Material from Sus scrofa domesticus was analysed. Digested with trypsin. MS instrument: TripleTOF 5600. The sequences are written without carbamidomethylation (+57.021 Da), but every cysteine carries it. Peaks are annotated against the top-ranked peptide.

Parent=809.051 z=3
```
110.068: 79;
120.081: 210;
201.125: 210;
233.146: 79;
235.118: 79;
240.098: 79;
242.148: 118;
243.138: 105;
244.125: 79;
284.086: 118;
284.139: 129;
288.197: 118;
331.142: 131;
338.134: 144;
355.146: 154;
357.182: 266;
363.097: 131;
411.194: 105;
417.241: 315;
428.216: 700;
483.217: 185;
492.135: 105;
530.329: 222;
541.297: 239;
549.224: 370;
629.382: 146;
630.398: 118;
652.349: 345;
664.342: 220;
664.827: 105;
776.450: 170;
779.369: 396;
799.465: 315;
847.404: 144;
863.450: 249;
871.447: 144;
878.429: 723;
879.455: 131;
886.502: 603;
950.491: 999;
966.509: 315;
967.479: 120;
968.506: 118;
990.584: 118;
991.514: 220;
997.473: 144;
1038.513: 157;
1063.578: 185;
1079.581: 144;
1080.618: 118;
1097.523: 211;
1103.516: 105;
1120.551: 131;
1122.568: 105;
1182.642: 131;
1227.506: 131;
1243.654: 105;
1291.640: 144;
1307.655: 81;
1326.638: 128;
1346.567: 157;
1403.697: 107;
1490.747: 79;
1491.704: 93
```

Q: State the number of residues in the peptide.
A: It contains 21 residues.

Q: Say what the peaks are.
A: 417.241 (y3); 530.329 (y4); 863.450 (y7); 950.491 (y8); 1063.578 (y9); 1307.655 (y11); 357.182 (b3); 428.216 (b4); 541.297 (b5); 871.447 (b8); 799.465 (y7-CH4SO); 886.502 (y8-CH4SO); 1243.654 (y11-CH4SO); 411.194 (b4-NH3); 201.125 (a2); 331.142 (internal-ICG); 363.097 (internal-SCD); 492.135 (internal-SCDE)

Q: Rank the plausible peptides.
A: DLQAICGISCDELSSM[Oxidation]VLELR (near certain, 99%)

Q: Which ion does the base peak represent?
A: The peak at m/z 950.491 is y8: the last 8 residues (SSMVLELR), charge 1+.

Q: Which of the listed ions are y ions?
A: y3, y4, y7, y8, y9 and y11.

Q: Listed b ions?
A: b3, b4, b5 and b8.

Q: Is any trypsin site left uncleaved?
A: No site was missed.